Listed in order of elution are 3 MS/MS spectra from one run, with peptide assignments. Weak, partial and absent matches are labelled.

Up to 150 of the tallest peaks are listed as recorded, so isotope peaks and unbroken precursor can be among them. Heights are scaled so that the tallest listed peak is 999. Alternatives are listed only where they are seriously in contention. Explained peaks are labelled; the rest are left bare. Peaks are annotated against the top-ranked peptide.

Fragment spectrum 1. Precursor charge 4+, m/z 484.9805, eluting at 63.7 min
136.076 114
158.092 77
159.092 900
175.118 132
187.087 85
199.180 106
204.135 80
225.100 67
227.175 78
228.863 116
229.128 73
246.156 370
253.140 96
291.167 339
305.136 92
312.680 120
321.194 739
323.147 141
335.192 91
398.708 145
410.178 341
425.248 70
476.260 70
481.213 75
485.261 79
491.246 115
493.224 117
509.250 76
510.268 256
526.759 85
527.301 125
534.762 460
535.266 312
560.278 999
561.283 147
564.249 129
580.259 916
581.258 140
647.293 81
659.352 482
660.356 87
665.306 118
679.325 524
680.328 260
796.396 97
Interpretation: none found
Precursor neutral mass: 1935.893 Da

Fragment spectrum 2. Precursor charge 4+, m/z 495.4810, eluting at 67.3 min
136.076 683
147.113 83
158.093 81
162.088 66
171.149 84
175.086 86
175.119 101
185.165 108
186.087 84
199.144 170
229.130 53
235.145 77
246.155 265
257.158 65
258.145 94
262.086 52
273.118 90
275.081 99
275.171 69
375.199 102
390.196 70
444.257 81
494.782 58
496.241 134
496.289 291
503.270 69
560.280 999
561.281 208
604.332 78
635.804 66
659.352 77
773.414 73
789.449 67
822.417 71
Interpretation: not identified
Precursor neutral mass: 1977.895 Da

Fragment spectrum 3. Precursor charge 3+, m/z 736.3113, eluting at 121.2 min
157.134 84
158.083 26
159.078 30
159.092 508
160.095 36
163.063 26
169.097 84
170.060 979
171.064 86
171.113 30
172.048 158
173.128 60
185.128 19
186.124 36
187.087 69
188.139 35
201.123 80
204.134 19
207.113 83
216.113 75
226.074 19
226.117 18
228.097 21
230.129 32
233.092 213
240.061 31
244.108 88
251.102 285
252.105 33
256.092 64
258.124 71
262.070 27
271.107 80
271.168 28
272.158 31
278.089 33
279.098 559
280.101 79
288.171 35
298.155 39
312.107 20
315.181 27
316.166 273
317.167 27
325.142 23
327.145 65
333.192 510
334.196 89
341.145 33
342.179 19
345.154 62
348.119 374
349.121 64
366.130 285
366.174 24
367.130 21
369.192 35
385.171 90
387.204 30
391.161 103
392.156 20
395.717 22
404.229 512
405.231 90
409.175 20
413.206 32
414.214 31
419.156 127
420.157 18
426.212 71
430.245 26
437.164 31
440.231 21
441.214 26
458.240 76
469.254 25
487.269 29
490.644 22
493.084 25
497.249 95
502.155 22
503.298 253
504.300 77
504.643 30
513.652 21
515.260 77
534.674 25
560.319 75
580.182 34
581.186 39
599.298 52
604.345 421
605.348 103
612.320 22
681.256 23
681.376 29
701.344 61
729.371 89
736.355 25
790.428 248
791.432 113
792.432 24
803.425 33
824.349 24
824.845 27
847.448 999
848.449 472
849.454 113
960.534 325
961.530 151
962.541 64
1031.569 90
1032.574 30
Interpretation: unknown
Precursor neutral mass: 2205.912 Da

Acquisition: Material from Caenorhabditis elegans was analysed. Young adult worms sonicated in PTS buffer; biotinylated proteins enriched on streptavidin agarose; reduced, alkylated, trypsin digested, detergent removed, C18 desalted. The digest was prepared with trypsin. Instrument: Q Exactive HF, HCD.